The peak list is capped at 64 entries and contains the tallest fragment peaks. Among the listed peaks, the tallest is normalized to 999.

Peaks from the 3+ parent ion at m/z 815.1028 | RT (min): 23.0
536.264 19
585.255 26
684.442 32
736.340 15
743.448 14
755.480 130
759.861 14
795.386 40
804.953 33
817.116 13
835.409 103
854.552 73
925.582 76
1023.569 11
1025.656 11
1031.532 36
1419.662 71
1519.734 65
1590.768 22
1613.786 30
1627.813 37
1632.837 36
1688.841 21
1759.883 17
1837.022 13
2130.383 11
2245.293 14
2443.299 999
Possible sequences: {"AQAQHAEVPVSADDVAVAAIKPQK": "90%"}
Modified residues: none
Molecular formula: C106H175N31O35
Calculated monoisotopic mass: 2442.2867 Da
Cleavages seen: 10 of 23
Protein: Uncharacterized protein (AM587_10017260, W2L534)
Protein positions: 9-32
Peptide ends: one end was not made by the enzyme
Residues the ladder does not order: A1-H5, P9-V10, S11-D14, A19-K24
Peak assignments:
2443.299	precursor
755.480	y7
835.409	b8
925.582	y9
854.552	y8
1419.662	b14
795.386	b16++
1031.532	b10
804.953	y16++
684.442	y6
585.255	internal PVSADD
1688.841	b17
536.264	b5
1759.883	b18
736.340	b7
759.861	b15++
1837.022	y18

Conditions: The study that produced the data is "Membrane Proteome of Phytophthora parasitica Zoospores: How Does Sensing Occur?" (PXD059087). The sample originates from Phytophthora nicotianae. Sample conditions: material: zoospore flagella membrane fraction; time: zoospore stage; medium: V8 liquid medium, then 2% water agar for 7 days, zoospores released in water; extract: membrane-enriched (Mem-PER), SDS-PAGE gel band in-gel tryptic digest. Protease for the digest: trypsin. Spectra from timsTOF Pro.